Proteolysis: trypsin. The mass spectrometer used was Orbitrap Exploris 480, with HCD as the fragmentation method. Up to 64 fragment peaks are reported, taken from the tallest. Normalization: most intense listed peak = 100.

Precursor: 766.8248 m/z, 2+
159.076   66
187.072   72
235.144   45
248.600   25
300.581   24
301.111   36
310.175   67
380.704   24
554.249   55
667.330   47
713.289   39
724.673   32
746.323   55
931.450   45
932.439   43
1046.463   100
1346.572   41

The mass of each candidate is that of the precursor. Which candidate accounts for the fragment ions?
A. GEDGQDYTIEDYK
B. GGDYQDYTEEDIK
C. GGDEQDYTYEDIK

Option A.

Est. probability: 99%
Labelled peaks:
* 310.18 = y2
* 554.25 = y4
* 667.33 = y5
* 931.45 = y7
* 1046.46 = y8
* 1346.57 = y11
* 187.07 = b2
* 159.08 = a2